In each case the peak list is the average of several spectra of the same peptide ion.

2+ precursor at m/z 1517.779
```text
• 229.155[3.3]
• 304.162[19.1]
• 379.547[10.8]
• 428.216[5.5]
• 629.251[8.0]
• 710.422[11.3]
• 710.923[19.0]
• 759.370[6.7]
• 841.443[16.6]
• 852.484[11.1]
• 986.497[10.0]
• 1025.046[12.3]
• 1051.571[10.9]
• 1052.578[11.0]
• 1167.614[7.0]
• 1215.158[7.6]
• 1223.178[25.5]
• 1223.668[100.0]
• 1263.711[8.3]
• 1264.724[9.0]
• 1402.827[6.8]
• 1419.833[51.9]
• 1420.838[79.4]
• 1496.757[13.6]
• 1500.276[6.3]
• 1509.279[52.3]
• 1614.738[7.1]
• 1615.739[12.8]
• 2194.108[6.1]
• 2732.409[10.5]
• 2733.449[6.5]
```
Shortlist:
1. AIMASDLGLNPN(+0.98)SAGSDIRVPLPPLTEER [0.90]
Mods: deamidation on N12 | Source protein: Ribosome-recycling factor (frr, P0A805) | Species: Escherichia coli
Identified fragments: 304.16: y2; 841.44: y7; 1051.57: y9; 1419.83: y12; 1025.05: y19^2; 1223.67: y23^2; 759.37: b8; 986.50: b10; 1615.74: b17; 2194.11: b22; 1402.83: y12-NH3; 1215.16: y23-NH3^2; 1509.28: p-NH3^2; 1052.58: y9 iso1; 1420.84: y12 iso1

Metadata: The sample was taken from Escherichia coli. These are HCD spectra.